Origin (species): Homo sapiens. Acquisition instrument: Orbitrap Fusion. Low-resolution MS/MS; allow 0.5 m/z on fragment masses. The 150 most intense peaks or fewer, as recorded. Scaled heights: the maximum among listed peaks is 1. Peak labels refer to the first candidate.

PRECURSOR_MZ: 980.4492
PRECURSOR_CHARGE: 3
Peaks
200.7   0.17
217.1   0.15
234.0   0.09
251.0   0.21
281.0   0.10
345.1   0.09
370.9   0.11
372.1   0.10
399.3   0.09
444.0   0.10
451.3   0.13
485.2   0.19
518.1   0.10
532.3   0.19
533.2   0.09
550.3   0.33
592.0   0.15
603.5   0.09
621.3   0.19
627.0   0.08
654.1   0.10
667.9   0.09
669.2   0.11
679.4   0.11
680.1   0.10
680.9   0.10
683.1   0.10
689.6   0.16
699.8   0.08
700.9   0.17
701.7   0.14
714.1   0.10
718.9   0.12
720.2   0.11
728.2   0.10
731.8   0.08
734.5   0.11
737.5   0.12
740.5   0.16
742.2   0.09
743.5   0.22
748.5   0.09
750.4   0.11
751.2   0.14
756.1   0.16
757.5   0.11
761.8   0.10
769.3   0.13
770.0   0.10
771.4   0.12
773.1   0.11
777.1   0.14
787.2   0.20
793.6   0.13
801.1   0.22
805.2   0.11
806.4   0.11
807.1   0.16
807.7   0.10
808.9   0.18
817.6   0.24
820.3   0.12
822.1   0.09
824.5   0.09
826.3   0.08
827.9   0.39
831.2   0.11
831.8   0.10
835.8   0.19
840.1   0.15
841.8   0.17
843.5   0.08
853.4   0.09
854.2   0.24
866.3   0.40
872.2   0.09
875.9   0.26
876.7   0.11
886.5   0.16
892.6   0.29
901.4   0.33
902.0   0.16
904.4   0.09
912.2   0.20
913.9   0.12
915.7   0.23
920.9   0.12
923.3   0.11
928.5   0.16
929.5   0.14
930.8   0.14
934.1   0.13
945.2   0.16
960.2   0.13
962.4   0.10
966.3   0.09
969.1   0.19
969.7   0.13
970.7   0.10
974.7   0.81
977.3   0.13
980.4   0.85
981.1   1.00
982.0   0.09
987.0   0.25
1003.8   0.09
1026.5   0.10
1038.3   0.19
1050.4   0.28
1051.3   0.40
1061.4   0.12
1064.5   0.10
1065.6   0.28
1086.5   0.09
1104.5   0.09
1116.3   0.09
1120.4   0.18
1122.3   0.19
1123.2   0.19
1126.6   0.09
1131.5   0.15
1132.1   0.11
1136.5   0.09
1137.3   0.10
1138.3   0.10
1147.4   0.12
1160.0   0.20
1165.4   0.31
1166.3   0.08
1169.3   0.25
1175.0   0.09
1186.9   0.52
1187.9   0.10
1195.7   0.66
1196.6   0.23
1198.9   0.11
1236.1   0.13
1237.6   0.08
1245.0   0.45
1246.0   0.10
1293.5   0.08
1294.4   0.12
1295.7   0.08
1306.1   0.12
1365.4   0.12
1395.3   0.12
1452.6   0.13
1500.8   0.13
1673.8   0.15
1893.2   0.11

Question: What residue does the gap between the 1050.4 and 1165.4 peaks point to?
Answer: The spacing comes out at 115.0. That corresponds to aspartate (D), residue mass 115.0.

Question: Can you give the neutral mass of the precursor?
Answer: Mass (neutral) 2938.326 Da, computed as (m/z − 1.00728) × 3.

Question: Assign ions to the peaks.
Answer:
y4 485.2
y5 +K(+8) 621.3
y6 +E 750.4
y9 +GEN 1050.4
y10 +D 1165.4
y11 +Q 1293.5
y13 +K(+8)A 1500.8
y16++ +EGD 901.4
y21++ 1195.7
y22++ +V 1245.0
y23+++ +K(+8) 875.9
b4 451.3
b5 +V 550.3
b10 1138.3
b13++ +EGD 720.2
b21++ 1160.0
y10-H2O 1147.4
y15-H2O++ 827.9
y16-H2O++ 892.6
b10-H2O 1120.4
parent-H2O+++ 974.7
y10 isotope 1166.3

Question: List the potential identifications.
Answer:
1. AENK(+8)VENETDEGDK(+8)AQDGENEK(+8)NSEK(+8) (99%)

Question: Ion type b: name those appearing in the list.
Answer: b4, b5, b10, b13 and b21.

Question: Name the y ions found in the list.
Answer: y4, y5, y6, y9, y10, y11, y13, y16, y21, y22 and y23.

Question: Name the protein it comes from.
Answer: SWI/SNF complex subunit SMARCC1 (SMARCC1, Q92922), residues 793 to 818.

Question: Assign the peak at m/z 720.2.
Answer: m/z 720.2 = b13++; the first 13 residues (AENKVENETDEGD), charge 2+.